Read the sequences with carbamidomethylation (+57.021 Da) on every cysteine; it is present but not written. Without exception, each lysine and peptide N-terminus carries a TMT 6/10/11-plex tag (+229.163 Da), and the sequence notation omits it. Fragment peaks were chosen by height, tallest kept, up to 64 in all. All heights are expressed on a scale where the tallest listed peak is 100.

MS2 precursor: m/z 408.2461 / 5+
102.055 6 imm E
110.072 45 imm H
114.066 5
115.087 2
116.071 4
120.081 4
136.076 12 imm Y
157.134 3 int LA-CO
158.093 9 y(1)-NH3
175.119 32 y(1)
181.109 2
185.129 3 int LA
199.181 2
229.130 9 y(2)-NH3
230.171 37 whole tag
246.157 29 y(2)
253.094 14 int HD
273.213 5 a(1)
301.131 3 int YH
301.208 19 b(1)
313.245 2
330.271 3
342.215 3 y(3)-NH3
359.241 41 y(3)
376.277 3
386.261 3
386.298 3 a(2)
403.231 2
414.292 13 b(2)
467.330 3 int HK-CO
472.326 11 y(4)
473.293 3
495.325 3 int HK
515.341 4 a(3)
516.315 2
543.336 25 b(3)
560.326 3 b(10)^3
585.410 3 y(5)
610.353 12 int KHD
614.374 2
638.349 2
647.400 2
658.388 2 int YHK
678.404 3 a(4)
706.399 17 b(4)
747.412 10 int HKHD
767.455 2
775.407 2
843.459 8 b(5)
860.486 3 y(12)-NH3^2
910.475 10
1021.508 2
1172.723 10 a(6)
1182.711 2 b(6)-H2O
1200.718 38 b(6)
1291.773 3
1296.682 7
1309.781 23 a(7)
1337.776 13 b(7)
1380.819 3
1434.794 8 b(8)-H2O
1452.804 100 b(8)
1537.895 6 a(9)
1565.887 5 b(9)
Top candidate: ALEYHKHDLLLAR, confident
Modifications: only the fixed ones; Molecular formula: C88[13C]8H155N23[15N]2O23; Mass error: +0.2 ppm; Intensity explained: 89%; Bond coverage: 12 of 12; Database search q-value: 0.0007; Protein: G-protein-signaling modulator 1 (GPSM1, Q86YR5); Taxon: Homo sapiens; Residues whose order the peaks leave open: none

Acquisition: Organism(s): Homo sapiens. The digest was prepared with trypsin. Instrument for these spectra: Q Exactive HF-X. Note that fragments of known charge are reported as if singly charged.